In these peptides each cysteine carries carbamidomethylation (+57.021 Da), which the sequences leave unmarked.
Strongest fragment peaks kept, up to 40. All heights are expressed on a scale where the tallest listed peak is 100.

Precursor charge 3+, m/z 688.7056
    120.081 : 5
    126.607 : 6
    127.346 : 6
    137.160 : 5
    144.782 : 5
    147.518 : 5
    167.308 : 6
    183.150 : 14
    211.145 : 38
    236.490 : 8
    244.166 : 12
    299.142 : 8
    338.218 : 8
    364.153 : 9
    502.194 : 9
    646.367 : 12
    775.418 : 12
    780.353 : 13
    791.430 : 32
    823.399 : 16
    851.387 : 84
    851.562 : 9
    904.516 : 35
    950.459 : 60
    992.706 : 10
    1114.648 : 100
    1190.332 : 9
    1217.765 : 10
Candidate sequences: {"EHIGLDDAVPLLTAIDFPK": "90%"}
Theoretical neutral mass: 2063.0939 Da | Precursor mass error: +0.5 ppm | Share of listed intensity explained: 75% | Bond coverage: 6 of 18 | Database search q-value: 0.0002 | Protein: Nucleoredoxin-like (LOC113494531, A0A7E5VK67) | Location: 414-432 | Measured neutral mass: 2063.095 Da
Annotation:
120.081  F immonium
183.150  int PL-28
211.145  int PL
244.166  y2
780.353  b7
791.430  y7
823.399  a8
851.387  b8
904.516  y8
950.459  b9
1114.648  y10

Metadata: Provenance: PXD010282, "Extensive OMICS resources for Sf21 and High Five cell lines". The study's record names Spodoptera frugiperda and Trichoplusia ni. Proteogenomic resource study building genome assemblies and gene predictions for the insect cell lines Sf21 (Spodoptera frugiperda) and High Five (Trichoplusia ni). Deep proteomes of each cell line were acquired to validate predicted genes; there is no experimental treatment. Sample details: strain: High Five; material: cells; extract: tryptic peptides, high pH reversed-phase prefractionated; method: MaxQuant Andromeda peak list, HCD FTMS. The sample was digested using trypsin. Processing: isotope clusters collapsed and converted to charge 1; other peaks left as measured.